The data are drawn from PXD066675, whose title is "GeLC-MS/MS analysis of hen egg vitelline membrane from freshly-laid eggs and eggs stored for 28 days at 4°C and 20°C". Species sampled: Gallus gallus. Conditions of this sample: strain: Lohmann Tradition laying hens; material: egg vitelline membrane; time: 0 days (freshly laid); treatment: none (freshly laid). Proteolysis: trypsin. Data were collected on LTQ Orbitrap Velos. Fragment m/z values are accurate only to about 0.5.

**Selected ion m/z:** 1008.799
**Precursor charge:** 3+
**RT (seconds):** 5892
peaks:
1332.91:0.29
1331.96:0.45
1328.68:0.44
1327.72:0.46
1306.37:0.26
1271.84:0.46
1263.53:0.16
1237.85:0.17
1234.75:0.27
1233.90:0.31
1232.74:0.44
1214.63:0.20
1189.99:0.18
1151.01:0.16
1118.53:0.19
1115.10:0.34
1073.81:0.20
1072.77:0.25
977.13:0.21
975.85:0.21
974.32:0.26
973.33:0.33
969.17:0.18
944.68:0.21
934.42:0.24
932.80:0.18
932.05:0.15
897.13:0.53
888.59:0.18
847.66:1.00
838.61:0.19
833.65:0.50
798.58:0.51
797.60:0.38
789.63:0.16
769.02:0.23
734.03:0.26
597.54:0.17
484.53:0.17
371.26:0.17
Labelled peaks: y3 (371.26); y4 (484.53); y5 (597.54); y7 (797.60); y8 (944.68); y10 (1072.77); y11 (1232.74); y12 (1331.96); y26^3 (932.80); b14^2 (734.03); b17^2 (847.66); b18^2 (897.13); b19^2 (977.13); b24^2 (1214.63); b26^2 (1327.72); b17-18^2 (838.61); y10+i (1073.81); y11+i (1233.90); y12+i (1332.91)
Sequences that fit:
#1 ASAWGSHNC[Carbamidomethyl]GHGEDAGVVC[Carbamidomethyl]AGFAELLPVR	90%
PTMs: carbamidomethylation on C9 and carbamidomethylation on C19; Elemental formula: C129H194N40O41S2; Backbone bonds with an ion: 10 of 28; Precursor neutral mass: 3023.375 Da